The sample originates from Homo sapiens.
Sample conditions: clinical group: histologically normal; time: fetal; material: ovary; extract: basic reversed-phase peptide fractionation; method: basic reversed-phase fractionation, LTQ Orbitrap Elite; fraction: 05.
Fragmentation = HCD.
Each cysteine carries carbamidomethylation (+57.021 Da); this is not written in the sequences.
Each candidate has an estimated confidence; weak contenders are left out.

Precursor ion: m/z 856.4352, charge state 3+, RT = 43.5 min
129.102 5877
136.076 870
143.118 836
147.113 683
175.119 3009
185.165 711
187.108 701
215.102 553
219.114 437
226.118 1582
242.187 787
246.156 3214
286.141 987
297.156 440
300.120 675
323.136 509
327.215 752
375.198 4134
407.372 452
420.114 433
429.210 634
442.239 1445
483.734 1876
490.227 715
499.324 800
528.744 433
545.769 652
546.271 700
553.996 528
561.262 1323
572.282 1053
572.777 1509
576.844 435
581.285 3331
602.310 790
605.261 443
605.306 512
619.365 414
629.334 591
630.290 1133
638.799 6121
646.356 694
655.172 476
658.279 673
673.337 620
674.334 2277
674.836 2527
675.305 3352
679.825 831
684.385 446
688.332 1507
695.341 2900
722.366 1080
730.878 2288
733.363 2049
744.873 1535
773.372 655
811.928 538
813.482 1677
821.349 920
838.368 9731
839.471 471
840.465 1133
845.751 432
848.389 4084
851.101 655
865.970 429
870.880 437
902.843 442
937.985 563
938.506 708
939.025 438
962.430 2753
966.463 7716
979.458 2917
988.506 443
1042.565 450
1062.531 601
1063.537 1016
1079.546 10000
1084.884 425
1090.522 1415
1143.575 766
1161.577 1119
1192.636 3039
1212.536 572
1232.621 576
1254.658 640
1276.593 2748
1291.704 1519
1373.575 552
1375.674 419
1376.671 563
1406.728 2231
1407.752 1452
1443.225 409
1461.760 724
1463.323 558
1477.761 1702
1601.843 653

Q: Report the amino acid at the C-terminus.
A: R (arginine).

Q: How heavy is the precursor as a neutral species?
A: 2566.284 Da = 3 × (m/z − 1.00728).

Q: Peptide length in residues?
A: The peptide has 22 residues.

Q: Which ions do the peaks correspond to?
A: 175.119 -> y(1) +R, 246.156 -> y(2) +A, 375.198 -> y(3) +E, 490.227 -> y(4) +D, 561.262 -> y(5) +A, 675.305 -> y(6) +N, 838.368 -> y(7) +Y, 966.463 -> y(8) +K, 483.734 -> y(8)++, 1079.546 -> y(9) +L, 1192.636 -> y(10) +I, 1291.704 -> y(11) +V, 646.356 -> y(11)++, 1406.728 -> y(12) +D, 1477.761 -> y(13) +A, 1063.537 -> y(18)++, 327.215 -> b(3) +GLR, 442.239 -> b(4) +D, 605.306 -> b(5) +Y, 733.363 -> b(6) +Q, 848.389 -> b(7) +D, 962.430 -> b(8) +N, 1090.522 -> b(9) +K, 545.769 -> b(9)++, 1161.577 -> b(10) +A, 581.285 -> b(10)++, 1276.593 -> b(11) +D, 638.799 -> b(11)++, 1375.674 -> b(12) +V, 688.332 -> b(12)++, 744.873 -> b(13)++ +I, 1601.843 -> b(14) +L, 658.279 -> y(6)-NH3, 821.349 -> y(7)-NH3, 1062.531 -> y(9)-NH3, 730.878 -> y(13)-NH3++, 572.282 -> b(10)-H2O++, 572.777 -> b(10)-NH3++, 630.290 -> b(11)-NH3++, 679.825 -> b(12)-NH3++, 937.985 -> b(16)-H2O++, 143.118 -> a(2), 187.108 -> internal-DV-CO, 215.102 -> internal-DV, 242.187 -> internal-LK, 286.141 -> internal-ADV, 429.210 -> internal-DNKA, 136.076 -> immonium Y, 546.271 -> b(9)++ iso1, 1376.671 -> b(12) iso1

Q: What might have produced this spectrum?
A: GLRDYQDNKADVILKYNADEAR
Confidence in the match: 99%